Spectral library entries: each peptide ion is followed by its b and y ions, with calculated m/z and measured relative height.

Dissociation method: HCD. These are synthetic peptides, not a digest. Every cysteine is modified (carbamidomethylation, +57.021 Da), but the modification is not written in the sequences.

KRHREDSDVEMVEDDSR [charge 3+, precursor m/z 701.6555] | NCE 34
175.12 ... 26.3 [y1], 262.15 ... 100.0 [y2], 285.20 ... 4.2 [b2],
289.69 ... 3.7 [b4^2], 354.21 ... 4.3 [b5^2], 377.18 ... 16.8 [y3],
411.72 ... 44.5 [b6^2], 492.20 ... 6.7 [y4], 512.75 ... 57.0 [b8^2],
621.25 ... 9.2 [y5], 626.81 ... 18.4 [b10^2], 692.33 ... 17.6 [b11^2],
720.32 ... 9.4 [y6], 741.86 ... 5.0 [b12^2], 806.38 ... 4.9 [b13^2],
851.36 ... 13.1 [y7], 863.89 ... 18.9 [b14^2], 909.88 ... 5.8 [y15^2],
921.41 ... 60.7 [b15^2], 980.40 ... 7.4 [y8], 1079.47 ... 11.6 [y9],
1281.53 ... 5.8 [y11]

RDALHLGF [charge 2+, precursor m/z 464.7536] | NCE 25
166.09 ... 10.8 [y1], 223.11 ... 10.0 [y2], 272.14 ... 1.6 [b2],
297.16 ... 100.0 [b5^2], 336.19 ... 14.3 [y3], 343.17 ... 1.3 [b3],
353.70 ... 52.4 [b6^2], 382.21 ... 56.4 [b7^2], 456.26 ... 23.0 [b4],
473.25 ... 5.6 [y4], 593.32 ... 72.8 [b5], 657.37 ... 1.3 [y6],
706.40 ... 5.6 [b6], 763.42 ... 1.3 [b7]

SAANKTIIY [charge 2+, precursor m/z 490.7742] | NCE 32
159.08 ... 30.9 [b2], 182.08 ... 100.0 [y1], 230.11 ... 7.2 [b3],
295.17 ... 19.1 [y2], 344.16 ... 6.3 [b4], 472.25 ... 11.7 [b5],
573.30 ... 24.6 [b6], 686.38 ... 38.5 [b7], 751.43 ... 13.6 [y6],
799.47 ... 10.1 [b8], 822.47 ... 8.5 [y7]

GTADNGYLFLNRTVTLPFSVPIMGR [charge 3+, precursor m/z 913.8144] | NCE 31
159.08 ... 5.8 [b2], 175.12 ... 9.1 [y1], 345.14 ... 5.6 [b4],
502.27 ... 19.2 [y9^2], 573.32 ... 46.5 [y5], 672.39 ... 7.8 [y6],
759.42 ... 22.5 [y7], 787.45 ... 8.4 [y14^2], 812.41 ... 5.3 [b15^2],
844.47 ... 11.3 [y15^2], 901.01 ... 17.3 [y16^2], 906.49 ... 16.0 [y8],
974.55 ... 36.0 [y17^2], 1003.54 ... 100.0 [y9], 1031.09 ... 42.4 [y18^2],
1112.62 ... 18.2 [y19^2], 1116.62 ... 10.4 [y10], 1141.13 ... 19.4 [y20^2],
1198.15 ... 11.8 [y21^2], 1217.67 ... 18.2 [y11], 1255.66 ... 16.0 [y22^2]

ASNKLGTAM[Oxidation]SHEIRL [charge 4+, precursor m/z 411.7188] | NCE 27
132.10 ... 3.1 [y1], 159.08 ... 14.3 [b2], 273.12 ... 0.6 [b3],
288.20 ... 7.0 [y2], 324.84 ... 1.0 [y8^3], 334.20 ... 7.9 [y5^2],
358.52 ... 1.7 [y9^3], 377.71 ... 5.2 [y6^2], 401.21 ... 2.3 [b4],
401.29 ... 15.0 [y3], 451.23 ... 10.3 [y7^2], 457.92 ... 24.5 [y12^3],
486.75 ... 25.2 [y8^2], 495.93 ... 31.0 [y13^3], 514.30 ... 2.0 [b5],
524.94 ... 98.9 [y14^3], 530.33 ... 17.2 [y4], 537.27 ... 15.6 [y9^2],
565.78 ... 100.0 [y10^2], 571.32 ... 2.6 [b6], 622.33 ... 68.6 [y11^2],
667.39 ... 10.2 [y5], 672.37 ... 1.6 [b7], 686.37 ... 13.1 [y12^2],
754.42 ... 12.1 [y6], 901.46 ... 3.0 [y7], 972.49 ... 1.3 [y8],
1130.56 ... 0.9 [y10]

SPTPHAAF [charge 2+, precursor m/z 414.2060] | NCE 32
166.09 ... 100.0 [y1], 185.09 ... 59.5 [b2], 237.12 ... 29.8 [y2],
260.63 ... 36.7 [b5^2], 271.64 ... 2.0 [y5^2], 286.14 ... 8.3 [b3],
296.15 ... 24.2 [b6^2], 331.67 ... 5.9 [b7^2], 370.69 ... 53.5 [y7^2],
383.19 ... 1.3 [b4], 445.22 ... 62.2 [y4], 520.25 ... 17.5 [b5],
542.27 ... 77.9 [y5], 591.29 ... 8.8 [b6], 643.32 ... 30.0 [y6],
662.33 ... 5.7 [b7], 740.37 ... 6.1 [y7]

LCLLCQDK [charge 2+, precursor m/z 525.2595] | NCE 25
147.11 ... 3.3 [y1], 262.14 ... 3.2 [y2], 274.12 ... 69.2 [b2],
387.21 ... 21.4 [b3], 388.70 ... 1.3 [y6^2], 390.20 ... 4.2 [y3],
468.72 ... 31.0 [y7^2], 500.29 ... 3.6 [b4], 550.23 ... 24.1 [y4],
660.32 ... 1.0 [b5], 663.31 ... 41.4 [y5], 776.40 ... 100.0 [y6],
788.38 ... 0.7 [b6], 903.41 ... 1.3 [b7], 936.43 ... 23.5 [y7]

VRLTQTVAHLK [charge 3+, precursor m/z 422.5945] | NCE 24
147.11 ... 7.3 [y1], 199.13 ... 2.5 [y3^2], 234.65 ... 4.3 [y4^2],
235.66 ... 3.4 [b4^2], 256.18 ... 5.4 [b2], 260.20 ... 10.3 [y2],
284.18 ... 10.6 [y5^2], 299.69 ... 11.5 [b5^2], 334.71 ... 10.6 [y6^2],
350.21 ... 15.7 [b6^2], 369.26 ... 6.0 [b3], 397.26 ... 14.3 [y3],
398.74 ... 0.8 [y7^2], 399.75 ... 1.9 [b7^2], 435.26 ... 1.1 [b8^2],
449.26 ... 1.1 [y8^2], 468.29 ... 100.0 [y4], 470.31 ... 28.1 [b4],
503.79 ... 7.8 [b9^2], 560.34 ... 5.2 [b10^2], 567.36 ... 52.7 [y5],
583.85 ... 5.3 [y10^2], 598.37 ... 40.0 [b5], 668.41 ... 57.1 [y6],
699.41 ... 37.9 [b6], 796.47 ... 2.1 [y7], 798.48 ... 3.1 [b7],
869.52 ... 3.4 [b8]

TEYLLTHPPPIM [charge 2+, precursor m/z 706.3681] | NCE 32
150.06 ... 11.3 [y1], 231.10 ... 58.9 [b2], 360.20 ... 9.8 [y3],
394.16 ... 25.1 [b3], 457.25 ... 23.6 [y4], 554.30 ... 100.0 [y5],
792.41 ... 5.9 [y7], 858.44 ... 11.3 [b7], 905.49 ... 17.8 [y8],
955.49 ... 7.5 [b8], 1018.58 ... 13.4 [y9], 1181.64 ... 14.3 [y10]

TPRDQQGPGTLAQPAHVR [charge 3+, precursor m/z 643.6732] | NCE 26
175.12 ... 6.9 [y1], 290.17 ... 19.8 [y5^2], 354.20 ... 3.9 [y6^2],
411.25 ... 5.1 [y3], 446.26 ... 3.3 [y8^2], 519.75 ... 19.1 [b10^2],
573.82 ... 13.7 [y11^2], 576.29 ... 20.9 [b11^2], 579.34 ... 100.0 [y5],
602.33 ... 12.8 [y12^2], 611.81 ... 28.5 [b12^2], 675.84 ... 18.9 [b13^2],
707.39 ... 40.5 [y6], 726.35 ... 12.7 [b6], 778.43 ... 59.4 [y7],
783.37 ... 18.0 [b7], 891.52 ... 11.9 [y8], 937.45 ... 5.2 [b9],
1038.50 ... 13.0 [b10], 1222.62 ... 7.3 [b12]